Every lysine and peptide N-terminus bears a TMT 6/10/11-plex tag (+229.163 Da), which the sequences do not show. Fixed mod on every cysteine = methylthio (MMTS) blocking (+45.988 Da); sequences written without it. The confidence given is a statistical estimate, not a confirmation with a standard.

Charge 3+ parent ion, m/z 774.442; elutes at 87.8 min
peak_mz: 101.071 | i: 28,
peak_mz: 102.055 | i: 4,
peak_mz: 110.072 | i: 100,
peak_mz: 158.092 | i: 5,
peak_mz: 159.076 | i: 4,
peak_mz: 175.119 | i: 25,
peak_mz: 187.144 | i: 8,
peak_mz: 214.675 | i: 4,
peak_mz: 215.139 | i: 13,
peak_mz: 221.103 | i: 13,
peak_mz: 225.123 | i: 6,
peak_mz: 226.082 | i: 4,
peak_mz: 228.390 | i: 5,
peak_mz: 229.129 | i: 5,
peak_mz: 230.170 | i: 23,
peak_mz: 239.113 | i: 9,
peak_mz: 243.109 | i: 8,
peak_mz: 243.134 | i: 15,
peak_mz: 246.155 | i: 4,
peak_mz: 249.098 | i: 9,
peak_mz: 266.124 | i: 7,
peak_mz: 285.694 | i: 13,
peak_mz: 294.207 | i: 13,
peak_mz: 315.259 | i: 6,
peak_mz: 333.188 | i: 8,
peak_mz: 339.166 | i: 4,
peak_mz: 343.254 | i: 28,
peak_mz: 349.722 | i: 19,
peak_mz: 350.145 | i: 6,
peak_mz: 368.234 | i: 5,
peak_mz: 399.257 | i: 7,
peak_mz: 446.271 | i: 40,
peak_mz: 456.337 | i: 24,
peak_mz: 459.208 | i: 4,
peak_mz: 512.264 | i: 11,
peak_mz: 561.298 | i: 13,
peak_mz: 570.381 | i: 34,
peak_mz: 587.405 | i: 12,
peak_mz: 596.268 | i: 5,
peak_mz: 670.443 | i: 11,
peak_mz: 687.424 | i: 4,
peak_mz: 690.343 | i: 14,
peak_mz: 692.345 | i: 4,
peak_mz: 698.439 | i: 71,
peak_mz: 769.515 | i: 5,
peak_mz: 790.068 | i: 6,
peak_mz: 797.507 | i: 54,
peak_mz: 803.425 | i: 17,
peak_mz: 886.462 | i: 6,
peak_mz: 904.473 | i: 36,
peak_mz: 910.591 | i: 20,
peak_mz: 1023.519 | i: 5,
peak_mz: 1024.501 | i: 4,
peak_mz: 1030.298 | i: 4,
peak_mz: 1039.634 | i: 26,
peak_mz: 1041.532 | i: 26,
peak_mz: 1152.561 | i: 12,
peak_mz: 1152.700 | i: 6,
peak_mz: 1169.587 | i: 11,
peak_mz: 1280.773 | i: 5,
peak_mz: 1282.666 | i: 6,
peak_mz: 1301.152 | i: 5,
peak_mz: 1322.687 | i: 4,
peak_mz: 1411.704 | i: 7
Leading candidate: LINQVLELQHTLEDLSAR
Confidence: 99%
Protein match: Short coiled-coil protein (SCOC, A0A5F9DV43); Position in protein: 100-117; Observed mass: 2320.304 Da; Stretches of unproven order: none
Assigned peaks: {"110.072": "H immonium", "698.439": "b4", "797.507": "b5", "446.271": "y4", "904.473": "y8", "570.381": "b3", "101.071": "Q immonium", "343.254": "b1", "1039.634": "b7", "1041.532": "y9", "175.119": "y1", "456.337": "b2", "230.170": "intact tag", "910.591": "b6", "803.425": "y7", "243.134": "internal LE", "690.343": "y6", "561.298": "y5", "215.139": "internal TL", "221.103": "internal HT-H2O", "1152.561": "y10-NH3", "1169.587": "y10", "670.443": "a4", "512.264": "y9-H2O^2+", "239.113": "internal HT", "243.109": "internal NQ", "333.188": "y3", "187.144": "internal TL-CO", "1411.704": "y12", "266.124": "internal QH", "886.462": "y8-H2O", "1282.666": "y11", "315.259": "a1", "225.123": "internal LE-H2O", "769.515": "a5", "158.092": "y1-NH3", "1023.519": "y9-H2O", "229.129": "y2-NH3", "1280.773": "b9", "102.055": "E immonium", "1024.501": "y9-NH3", "246.155": "y2", "459.208": "internal TLED", "159.076": "internal SA"}

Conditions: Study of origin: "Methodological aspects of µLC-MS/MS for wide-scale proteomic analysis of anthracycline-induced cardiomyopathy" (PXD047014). This one is from Oryctolagus cuniculus. The sample: strain: New Zealand White; material: left ventricular myocardium; tmt channels: daunorubicin-treated and saline control, 3 animals each. The protease here was trypsin. MS/MS on Q Exactive, fragmentation by HCD.